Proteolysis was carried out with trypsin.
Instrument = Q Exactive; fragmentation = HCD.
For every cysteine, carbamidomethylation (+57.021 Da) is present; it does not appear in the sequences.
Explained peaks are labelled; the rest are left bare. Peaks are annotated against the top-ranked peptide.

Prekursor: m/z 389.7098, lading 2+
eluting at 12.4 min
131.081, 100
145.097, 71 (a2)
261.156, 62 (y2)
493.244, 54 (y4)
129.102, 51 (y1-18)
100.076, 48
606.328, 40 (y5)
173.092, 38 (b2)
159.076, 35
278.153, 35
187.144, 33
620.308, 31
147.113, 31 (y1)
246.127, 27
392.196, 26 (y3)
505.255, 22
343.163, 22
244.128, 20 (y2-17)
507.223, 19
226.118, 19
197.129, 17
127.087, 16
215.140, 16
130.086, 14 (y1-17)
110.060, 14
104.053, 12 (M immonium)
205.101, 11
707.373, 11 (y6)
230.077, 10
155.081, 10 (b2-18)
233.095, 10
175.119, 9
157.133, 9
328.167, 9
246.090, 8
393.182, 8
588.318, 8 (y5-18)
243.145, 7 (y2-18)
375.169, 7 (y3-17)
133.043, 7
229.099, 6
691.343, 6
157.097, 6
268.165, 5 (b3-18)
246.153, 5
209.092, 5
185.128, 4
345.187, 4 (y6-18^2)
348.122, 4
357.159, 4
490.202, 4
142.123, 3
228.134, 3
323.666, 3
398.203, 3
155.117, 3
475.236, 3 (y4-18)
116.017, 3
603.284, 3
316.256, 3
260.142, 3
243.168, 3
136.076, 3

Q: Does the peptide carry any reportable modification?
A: No.

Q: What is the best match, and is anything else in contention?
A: ATLTMNK (almost certain)
Probable second peptide in the scan: SALNDMK, charge 2, m/z 389.69; its peaks: b2 159.076, y2 278.153, y3 393.182, y4 507.223, y5 620.308, y6 691.343